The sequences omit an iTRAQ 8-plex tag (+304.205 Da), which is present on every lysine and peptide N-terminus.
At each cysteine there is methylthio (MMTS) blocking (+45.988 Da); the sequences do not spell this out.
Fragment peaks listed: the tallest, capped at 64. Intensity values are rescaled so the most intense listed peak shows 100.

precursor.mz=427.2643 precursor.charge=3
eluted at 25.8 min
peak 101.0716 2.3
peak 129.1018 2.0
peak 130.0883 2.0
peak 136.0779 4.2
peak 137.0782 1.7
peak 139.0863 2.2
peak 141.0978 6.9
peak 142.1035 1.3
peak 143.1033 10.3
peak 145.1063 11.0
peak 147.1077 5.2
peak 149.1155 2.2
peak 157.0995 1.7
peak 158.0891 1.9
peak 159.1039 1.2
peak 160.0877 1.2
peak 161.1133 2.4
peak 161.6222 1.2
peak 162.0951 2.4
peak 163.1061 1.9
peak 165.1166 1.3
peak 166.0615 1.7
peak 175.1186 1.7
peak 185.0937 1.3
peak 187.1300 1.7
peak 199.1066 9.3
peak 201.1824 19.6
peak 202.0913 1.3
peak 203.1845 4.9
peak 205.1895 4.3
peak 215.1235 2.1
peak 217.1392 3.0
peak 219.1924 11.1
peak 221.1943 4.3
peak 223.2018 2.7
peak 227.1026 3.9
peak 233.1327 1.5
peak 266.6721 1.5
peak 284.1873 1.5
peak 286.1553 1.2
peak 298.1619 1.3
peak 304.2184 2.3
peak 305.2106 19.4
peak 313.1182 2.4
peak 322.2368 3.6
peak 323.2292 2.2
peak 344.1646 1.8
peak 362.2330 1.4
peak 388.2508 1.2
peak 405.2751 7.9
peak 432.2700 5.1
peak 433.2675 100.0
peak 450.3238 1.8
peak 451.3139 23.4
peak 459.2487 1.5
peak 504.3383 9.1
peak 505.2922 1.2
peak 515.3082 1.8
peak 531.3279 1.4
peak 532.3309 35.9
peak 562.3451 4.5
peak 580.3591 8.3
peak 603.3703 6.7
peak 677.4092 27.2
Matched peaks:
mz,ion
433.2675,b2+
532.3309,b3+
451.3139,y1+
305.2106,intact tag
199.1066,PE-CO internal
504.3383,a3+
405.2751,a2+
227.1026,PE internal
Candidates, best first:
1) AGVPEAK: moderate, 65%

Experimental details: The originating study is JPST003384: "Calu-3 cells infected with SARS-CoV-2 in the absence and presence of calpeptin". The sample comes from Homo sapiens. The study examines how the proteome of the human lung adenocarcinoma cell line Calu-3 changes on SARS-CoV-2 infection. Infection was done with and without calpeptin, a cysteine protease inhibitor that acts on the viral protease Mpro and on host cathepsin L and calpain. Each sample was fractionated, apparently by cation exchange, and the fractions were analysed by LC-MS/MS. Sample conditions: strain: Calu-3; material: cells. For digestion, trypsin was used. Source instrument: TripleTOF 5600.